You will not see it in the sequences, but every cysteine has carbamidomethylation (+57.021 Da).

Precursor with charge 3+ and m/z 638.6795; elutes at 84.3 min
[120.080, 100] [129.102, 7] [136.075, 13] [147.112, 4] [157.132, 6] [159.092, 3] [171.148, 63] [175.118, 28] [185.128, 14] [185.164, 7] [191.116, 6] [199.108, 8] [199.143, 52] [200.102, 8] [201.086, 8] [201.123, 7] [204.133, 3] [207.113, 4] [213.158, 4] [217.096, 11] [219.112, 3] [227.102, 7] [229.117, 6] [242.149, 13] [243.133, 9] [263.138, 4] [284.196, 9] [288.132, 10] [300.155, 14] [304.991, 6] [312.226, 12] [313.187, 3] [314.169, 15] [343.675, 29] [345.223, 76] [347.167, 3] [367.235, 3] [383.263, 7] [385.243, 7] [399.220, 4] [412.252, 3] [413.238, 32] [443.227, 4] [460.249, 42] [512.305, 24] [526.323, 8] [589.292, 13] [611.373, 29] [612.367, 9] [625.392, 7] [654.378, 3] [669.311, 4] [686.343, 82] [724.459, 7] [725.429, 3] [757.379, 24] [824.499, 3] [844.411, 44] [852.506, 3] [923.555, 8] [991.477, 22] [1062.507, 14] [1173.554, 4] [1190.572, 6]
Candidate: VVLAEVIQAFSAPEN(deam)AVR (firm, 99%)
Modifications: deamidation on N15; Mass error: -4.8 ppm; Matched intensity: 88%; Bond coverage: 15 of 17; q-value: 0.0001; Precursor neutral mass: 1913.017 Da
What each peak is: y1 at 175.118, y3 at 345.223, y4 at 460.249, y5 at 589.292, y6 at 686.343, y6²⁺ at 343.675, y7 at 757.379, y8 at 844.411, y9 at 991.477, y10 at 1062.507, y11 at 1190.572, b2 at 199.143, b3 at 312.226, b4 at 383.263, b5 at 512.305, b6 at 611.373, b7 at 724.459, b9 at 923.555, y4-NH3 at 443.227, y6-NH3 at 669.311, y11-NH3 at 1173.554, a2 at 171.148, internal LA-CO at 157.132, internal LA at 185.128, internal VL-CO at 185.164, internal AF-CO at 191.116, internal PE-CO at 199.108, internal QA at 200.102, internal AE at 201.086, internal EV-CO at 201.123, internal VL at 213.158, internal AF at 219.112, internal PE at 227.102, internal EV at 229.117, internal IQ at 242.149, internal VLA at 284.196, internal AEV at 300.155, internal IQA at 313.187, internal LAE at 314.169, internal QAF at 347.167, internal VIQA at 412.252, internal VLAE at 413.238, imm(F) at 120.080

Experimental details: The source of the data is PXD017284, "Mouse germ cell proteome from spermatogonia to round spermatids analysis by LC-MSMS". Sampled organism(s): Mus musculus. The proteins were cleaved with trypsin. Fragmentation was carried out by HCD, with Q Exactive HF as the instrument.